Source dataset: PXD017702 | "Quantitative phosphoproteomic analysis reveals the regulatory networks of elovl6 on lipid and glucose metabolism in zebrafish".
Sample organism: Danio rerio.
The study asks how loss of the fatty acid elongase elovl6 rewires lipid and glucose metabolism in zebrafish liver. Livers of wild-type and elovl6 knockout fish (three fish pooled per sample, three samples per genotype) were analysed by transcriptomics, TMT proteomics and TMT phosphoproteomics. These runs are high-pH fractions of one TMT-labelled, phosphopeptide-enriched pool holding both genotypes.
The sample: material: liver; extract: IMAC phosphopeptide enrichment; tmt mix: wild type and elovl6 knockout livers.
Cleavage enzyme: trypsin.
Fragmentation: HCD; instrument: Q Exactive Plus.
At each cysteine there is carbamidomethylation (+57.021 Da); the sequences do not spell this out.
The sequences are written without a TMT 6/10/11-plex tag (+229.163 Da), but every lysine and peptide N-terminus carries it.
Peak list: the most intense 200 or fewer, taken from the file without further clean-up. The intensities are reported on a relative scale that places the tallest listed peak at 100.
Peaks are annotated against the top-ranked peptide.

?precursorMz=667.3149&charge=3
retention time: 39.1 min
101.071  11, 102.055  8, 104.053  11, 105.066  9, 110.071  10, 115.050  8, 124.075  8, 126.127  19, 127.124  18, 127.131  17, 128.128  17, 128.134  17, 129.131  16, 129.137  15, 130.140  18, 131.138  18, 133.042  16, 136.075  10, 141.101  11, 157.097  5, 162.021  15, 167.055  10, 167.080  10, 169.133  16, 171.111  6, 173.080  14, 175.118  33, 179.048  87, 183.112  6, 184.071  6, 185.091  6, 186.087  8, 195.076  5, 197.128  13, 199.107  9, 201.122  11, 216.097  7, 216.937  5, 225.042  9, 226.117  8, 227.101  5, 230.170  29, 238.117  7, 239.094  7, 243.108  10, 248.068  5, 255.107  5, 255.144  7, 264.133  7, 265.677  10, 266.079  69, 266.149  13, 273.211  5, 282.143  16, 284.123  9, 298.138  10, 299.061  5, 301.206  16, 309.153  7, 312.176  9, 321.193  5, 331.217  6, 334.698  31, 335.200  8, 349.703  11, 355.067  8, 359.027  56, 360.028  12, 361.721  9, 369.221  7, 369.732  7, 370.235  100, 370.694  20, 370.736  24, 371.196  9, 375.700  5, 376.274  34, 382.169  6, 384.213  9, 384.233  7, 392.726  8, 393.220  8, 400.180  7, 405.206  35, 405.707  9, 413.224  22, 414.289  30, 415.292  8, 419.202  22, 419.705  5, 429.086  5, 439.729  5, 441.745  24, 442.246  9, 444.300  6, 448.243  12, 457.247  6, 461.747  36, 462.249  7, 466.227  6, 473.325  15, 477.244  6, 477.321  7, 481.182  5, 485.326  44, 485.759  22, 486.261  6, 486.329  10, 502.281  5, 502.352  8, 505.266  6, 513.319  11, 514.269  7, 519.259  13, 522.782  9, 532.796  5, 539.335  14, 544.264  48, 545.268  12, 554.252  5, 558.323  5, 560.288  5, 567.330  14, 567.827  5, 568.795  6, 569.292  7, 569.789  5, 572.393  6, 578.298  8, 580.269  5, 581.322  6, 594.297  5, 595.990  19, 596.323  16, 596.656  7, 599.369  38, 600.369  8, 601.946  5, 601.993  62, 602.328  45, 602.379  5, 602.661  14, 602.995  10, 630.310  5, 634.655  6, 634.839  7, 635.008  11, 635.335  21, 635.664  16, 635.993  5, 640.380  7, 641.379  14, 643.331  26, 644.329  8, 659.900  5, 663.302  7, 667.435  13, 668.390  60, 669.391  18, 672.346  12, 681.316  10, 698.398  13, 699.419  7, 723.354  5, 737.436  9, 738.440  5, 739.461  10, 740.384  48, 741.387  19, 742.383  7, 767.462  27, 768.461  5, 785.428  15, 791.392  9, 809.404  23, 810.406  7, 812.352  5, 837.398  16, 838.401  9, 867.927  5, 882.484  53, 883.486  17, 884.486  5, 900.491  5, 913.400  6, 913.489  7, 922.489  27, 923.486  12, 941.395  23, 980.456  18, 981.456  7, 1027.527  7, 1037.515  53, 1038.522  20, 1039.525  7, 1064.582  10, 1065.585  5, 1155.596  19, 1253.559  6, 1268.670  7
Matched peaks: 175.12 y1, 312.18 y2, 413.22 y3, 544.26 y4, 643.33 y5, 740.38 y6, 370.69 y6(2+), 301.21 b1, 414.29 b2, 485.33 b3, 599.37 b4, 980.46 b7, 913.40 b14(2+), 723.35 y6-NH3, 809.40 y7-H3PO4, 405.21 y7-H3PO4(2+), 922.49 y8-H3PO4, 461.75 y8-H3PO4(2+), 1037.52 y9-H3PO4, 519.26 y9-H3PO4(2+), 568.80 y10-H3PO4(2+), 767.46 b6-H3PO4, 882.48 b7-H3PO4, 273.21 a1, 634.66 precursor-H3PO4(3+), 104.05 imm. M, 110.07 imm. H, 230.17 whole tag, 126.13 reporter ion, 127.12 reporter ion, 127.13 reporter ion, 128.13 reporter ion, 128.13 reporter ion, 129.13 reporter ion, 129.14 reporter ion, 130.14 reporter ion, 131.14 reporter ion, 371.20 y6(2+) 13C, 405.71 y7-H3PO4(2+) 13C, 415.29 b2 13C, 462.25 y8-H3PO4(2+) 13C, 486.33 b3 13C, 545.27 y4 13C, 569.29 y10-H3PO4(2+) 13C, 569.79 y10-H3PO4(2+) 13C2, 600.37 b4 13C, 644.33 y5 13C, 741.39 y6 13C, 742.38 y6 13C2, 768.46 b6-H3PO4 13C, 810.41 y7-H3PO4 13C, 883.49 b7-H3PO4 13C, 884.49 b7-H3PO4 13C2, 923.49 y8-H3PO4 13C, 981.46 b7 13C, 1038.52 y9-H3PO4 13C, 1039.53 y9-H3PO4 13C2
Interpretation: AIANS[+79.9663]VDIS[+79.9663]PVMTHR (prob. 99%)
PTMs: phosphorylation on S5 and phosphorylation on S9; Chemical formula: C76[13C]4H137N22[15N]O30P2S; Calculated mass: 1998.9202 Da; Mass error: +1.3 ppm